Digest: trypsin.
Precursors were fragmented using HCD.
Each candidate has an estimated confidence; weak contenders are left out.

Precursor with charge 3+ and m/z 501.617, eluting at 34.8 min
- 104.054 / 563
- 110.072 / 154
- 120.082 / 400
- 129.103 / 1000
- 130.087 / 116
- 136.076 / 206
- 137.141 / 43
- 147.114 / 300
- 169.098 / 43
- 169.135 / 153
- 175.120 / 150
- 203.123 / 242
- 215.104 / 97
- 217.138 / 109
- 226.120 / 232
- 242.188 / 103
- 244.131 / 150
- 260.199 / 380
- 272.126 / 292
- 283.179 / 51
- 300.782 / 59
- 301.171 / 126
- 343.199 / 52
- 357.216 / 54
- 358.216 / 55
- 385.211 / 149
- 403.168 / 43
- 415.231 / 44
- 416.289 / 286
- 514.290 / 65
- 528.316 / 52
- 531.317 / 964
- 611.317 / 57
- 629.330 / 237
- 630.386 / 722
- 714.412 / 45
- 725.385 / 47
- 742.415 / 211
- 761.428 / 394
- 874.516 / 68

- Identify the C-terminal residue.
  K, lysine.

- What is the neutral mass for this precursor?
  Taking the proton mass 1.00728 off the m/z and then multiplying by 3 gives 1501.829 Da.

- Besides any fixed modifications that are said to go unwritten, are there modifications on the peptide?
  Yes, the peptide bears deamidation on N10.

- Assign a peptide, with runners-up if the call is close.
  VDKQSALMVN(+0.98)GVLK [0.99]

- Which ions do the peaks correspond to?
  y1 +K (147.114), y2 +L (260.199), y4 +GV (416.289), y5 +N(+0.98) (531.317), y6 +V (630.386), y7 +M (761.428), y8 +L (874.516), b2 +VD (215.104), b3 +K (343.199), b6 +QSA (629.330), b7 +L (742.415), y1-H2O (129.103), y1-NH3 (130.087), y2-H2O (242.188), y5-NH3 (514.290), b6-H2O (611.317), b7-NH3 (725.385), internal DK (244.131), internal VN(+0.98)G (272.126), internal N(+0.98)GVL (385.211), internal MVN(+0.98)G (403.168), internal KQSA (415.231), immonium M (104.054)

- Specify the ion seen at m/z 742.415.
  Identity of m/z 742.415: b7 - the first 7 residues (VDKQSAL), charge 1+.

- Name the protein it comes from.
  SWI/SNF-related matrix-associated actin-dependent regulator of chromatin subfamily A member 4 (SMARCA4, P51532), residues 742 to 755.